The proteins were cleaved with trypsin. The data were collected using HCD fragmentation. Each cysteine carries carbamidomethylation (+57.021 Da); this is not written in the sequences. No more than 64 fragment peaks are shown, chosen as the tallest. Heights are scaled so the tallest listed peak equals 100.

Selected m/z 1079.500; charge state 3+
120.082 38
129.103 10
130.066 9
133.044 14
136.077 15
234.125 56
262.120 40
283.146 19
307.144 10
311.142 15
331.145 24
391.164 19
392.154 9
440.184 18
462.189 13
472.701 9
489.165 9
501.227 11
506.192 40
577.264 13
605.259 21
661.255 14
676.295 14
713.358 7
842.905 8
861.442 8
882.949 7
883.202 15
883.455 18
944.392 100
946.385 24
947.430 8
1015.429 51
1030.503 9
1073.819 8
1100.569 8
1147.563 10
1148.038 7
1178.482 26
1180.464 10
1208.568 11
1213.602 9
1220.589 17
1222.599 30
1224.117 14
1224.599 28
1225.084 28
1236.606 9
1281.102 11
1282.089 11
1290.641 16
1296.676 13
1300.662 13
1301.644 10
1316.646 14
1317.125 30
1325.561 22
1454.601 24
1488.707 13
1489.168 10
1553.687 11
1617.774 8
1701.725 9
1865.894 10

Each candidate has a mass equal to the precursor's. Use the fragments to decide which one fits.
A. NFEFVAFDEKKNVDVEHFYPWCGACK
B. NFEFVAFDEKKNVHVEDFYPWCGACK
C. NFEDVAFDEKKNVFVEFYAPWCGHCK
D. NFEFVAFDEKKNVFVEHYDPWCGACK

C

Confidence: 0.99
Interpreted peaks:
* 307.144 = y2+
* 501.227 = y4+
* 661.255 = y5+
* 944.392 = y7+
* 472.701 = y7++
* 1015.429 = y8+
* 1178.482 = y9+
* 1325.561 = y10+
* 1454.601 = y11+
* 1553.687 = y12+
* 1281.102 = y20++
* 262.120 = b2+
* 391.164 = b3+
* 506.192 = b4+
* 605.259 = b5+
* 676.295 = b6+
* 129.103 = y1-H2O+
* 489.165 = b4-NH3+
* 882.949 = b15-H2O++
* 234.125 = a2+
* 577.264 = a5+
* 1073.819 = precursor-NH3+++
* 283.146 = internal FY-CO
* 311.142 = internal FY
* 440.184 = internal EFY
* 120.082 = immonium F
* 133.044 = immonium C(cam)
* 136.077 = immonium Y